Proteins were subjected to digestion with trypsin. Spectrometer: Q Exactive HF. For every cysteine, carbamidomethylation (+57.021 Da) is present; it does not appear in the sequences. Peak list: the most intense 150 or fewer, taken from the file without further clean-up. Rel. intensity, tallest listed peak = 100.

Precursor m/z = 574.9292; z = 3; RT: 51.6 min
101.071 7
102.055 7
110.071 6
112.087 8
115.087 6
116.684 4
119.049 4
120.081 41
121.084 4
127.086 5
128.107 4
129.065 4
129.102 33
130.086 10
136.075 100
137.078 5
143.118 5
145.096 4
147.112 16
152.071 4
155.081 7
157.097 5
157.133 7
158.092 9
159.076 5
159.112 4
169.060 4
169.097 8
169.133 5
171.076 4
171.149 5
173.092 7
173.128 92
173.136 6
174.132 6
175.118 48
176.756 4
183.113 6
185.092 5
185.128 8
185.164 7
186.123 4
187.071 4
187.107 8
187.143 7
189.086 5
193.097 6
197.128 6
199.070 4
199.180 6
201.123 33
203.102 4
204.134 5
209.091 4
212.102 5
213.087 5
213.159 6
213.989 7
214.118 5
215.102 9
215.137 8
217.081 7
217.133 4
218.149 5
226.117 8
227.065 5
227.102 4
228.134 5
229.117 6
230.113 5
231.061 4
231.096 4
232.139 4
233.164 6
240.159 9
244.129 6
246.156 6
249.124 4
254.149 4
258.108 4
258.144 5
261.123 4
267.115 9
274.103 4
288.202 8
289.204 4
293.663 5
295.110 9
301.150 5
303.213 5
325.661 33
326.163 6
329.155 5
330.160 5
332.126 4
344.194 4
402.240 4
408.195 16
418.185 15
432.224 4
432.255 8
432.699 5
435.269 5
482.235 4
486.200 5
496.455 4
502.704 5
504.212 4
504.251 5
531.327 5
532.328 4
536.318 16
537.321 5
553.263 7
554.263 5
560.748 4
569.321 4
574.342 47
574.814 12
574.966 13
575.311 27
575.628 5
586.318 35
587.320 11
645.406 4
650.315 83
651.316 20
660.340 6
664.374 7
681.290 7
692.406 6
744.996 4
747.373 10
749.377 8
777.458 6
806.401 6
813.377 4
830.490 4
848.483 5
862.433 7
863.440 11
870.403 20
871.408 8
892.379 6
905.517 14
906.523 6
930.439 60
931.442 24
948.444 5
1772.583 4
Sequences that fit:
  M(+15.99)FISEGATGYPSM(+15.99)TAK: 99%
Elemental formula: C74H115N17O26S2
Backbone bonds with an ion: 9 of 15
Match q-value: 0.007
Residues the ladder does not order: M1-F2, S4-G6, A7-T8, S12-T14
Peak annotations: {"102.055": "imm. E", "120.081": "imm. F", "121.084": "imm. F isotope", "129.102": "y1-H2O", "130.086": "y1-NH3", "136.075": "imm. Y", "137.078": "imm. Y isotope", "147.112": "y1", "201.123": "y2-NH3", "212.102": "internal GAT-H2O", "218.149": "y2", "230.113": "internal GAT", "258.108": "internal EGA", "267.115": "a2", "274.103": "internal SEG", "293.663": "y6-CH4SO²⁺", "295.110": "b2", "325.661": "y6²⁺", "326.163": "y6²⁺ isotope", "332.126": "internal PSM(+15.99)", "344.194": "b3-CH4SO", "408.195": "b3", "504.212": "internal PSM(+15.99)TA", "553.263": "y5", "554.263": "y5 isotope", "586.318": "y6-CH4SO", "587.320": "y6-CH4SO isotope", "650.315": "y6", "651.316": "y6 isotope", "681.290": "b6", "749.377": "y7-CH4SO", "806.401": "y8-CH4SO", "813.377": "y7", "870.403": "y8", "871.408": "y8 isotope", "892.379": "b9-H2O"}